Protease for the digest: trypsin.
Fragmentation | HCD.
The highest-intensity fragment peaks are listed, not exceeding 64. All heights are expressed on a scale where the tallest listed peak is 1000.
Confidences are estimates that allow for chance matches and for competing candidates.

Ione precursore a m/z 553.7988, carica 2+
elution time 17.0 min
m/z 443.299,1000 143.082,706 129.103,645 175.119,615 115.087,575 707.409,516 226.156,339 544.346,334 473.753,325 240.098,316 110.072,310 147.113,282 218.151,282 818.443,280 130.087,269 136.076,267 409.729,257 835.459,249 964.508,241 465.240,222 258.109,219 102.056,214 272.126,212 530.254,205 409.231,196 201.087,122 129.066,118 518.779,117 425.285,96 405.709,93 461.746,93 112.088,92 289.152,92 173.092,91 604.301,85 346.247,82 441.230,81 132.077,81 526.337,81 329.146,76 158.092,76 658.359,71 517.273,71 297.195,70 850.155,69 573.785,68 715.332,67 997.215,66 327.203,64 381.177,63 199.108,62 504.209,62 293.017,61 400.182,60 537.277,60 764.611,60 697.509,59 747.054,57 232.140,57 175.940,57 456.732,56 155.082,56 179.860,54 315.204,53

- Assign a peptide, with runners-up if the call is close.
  {"AAEQYTPKAK": "99%"}

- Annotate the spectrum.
  y1 (147.113), y2 (218.151), y3 (346.247), y4 (443.299), y5 (544.346), y6 (707.409), y7 (835.459), y8 (964.508), b2 (143.082), b3 (272.126), b4 (400.182), y1-H2O (129.103), y1-NH3 (130.087), y4-H2O (425.285), y5-H2O (526.337), y7-NH3 (818.443), y7-H2O²⁺ (409.231), y7-NH3²⁺ (409.729), y8-H2O²⁺ (473.753), a2 (115.087), internal AE-CO (173.092), internal TP (199.108), internal AE (201.087), internal PK (226.156), internal EQ-H2O (240.098), internal EQ (258.109), internal PKA (297.195), internal TPK (327.203), internal AEQ (329.146), Imm-E (102.056), Imm-Y (136.076)

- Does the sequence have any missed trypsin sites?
  1: after K8.

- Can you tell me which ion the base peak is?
  At m/z 443.299: y4, corresponding to the last 4 residues (PKAK), charge 1+.